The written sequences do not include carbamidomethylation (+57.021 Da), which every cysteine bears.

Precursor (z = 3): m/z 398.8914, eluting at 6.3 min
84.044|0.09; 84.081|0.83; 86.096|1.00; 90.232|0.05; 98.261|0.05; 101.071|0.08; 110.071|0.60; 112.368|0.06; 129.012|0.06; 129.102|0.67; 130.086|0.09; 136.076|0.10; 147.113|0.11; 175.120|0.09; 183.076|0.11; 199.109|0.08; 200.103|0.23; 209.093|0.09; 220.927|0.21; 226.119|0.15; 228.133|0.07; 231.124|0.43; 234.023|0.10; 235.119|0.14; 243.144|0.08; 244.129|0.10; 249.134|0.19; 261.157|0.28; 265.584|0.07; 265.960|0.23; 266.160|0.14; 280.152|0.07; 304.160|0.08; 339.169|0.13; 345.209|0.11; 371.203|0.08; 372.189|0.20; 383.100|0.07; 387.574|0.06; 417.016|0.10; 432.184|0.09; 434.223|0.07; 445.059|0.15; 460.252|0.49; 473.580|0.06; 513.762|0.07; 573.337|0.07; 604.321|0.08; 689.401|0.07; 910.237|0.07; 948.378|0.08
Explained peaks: imm. Q-NH3 84.04, imm. K-NH3 84.08, imm. L/I 86.10, imm. Q 101.07, imm. H 110.07, y1-H2O 129.10, y1-NH3 130.09, y1 147.11, y2-H2O 243.14, y2-NH3 244.13, b2-NH3 249.13, y2 261.16, b2 266.16, y3-H2O 371.20, y3-NH3 372.19, y4 460.25, y5 573.34, b6-H2O 604.32
Hits:
- KHPTGTIAQNK: 99%
Molecular formula: C51H87N17O16 | Monoisotopic mass: 1193.6517 Da | Precursor error: +0.6 ppm | Bond coverage: 5 of 10 | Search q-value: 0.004

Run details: Enzyme: trypsin. Instrument: Q Exactive (fragmentation by HCD).